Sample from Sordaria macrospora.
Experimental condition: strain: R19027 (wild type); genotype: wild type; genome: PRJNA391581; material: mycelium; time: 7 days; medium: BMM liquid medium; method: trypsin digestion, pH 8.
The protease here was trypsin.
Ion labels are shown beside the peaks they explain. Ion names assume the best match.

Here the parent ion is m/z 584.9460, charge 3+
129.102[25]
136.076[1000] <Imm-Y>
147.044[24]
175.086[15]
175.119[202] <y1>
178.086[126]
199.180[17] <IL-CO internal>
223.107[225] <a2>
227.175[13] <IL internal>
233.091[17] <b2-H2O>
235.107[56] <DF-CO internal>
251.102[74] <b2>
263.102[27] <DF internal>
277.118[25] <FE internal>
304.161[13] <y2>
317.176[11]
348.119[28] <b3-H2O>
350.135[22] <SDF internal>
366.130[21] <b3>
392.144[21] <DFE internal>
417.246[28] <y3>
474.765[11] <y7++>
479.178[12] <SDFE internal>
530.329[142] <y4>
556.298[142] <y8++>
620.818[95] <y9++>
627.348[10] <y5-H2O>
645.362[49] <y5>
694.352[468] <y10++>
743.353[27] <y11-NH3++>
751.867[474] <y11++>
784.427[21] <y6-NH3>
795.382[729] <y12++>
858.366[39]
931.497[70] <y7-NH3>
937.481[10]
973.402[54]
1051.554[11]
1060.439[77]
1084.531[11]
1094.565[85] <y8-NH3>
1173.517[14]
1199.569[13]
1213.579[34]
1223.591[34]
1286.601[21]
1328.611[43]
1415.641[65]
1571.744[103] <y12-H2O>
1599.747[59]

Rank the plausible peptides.
- YSDFEYFRDILER (99%)

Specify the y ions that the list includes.
y1, y2, y3, y4, y5, y7, y8, y9, y10, y11 and y12.

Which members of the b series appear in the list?
b2 and b3.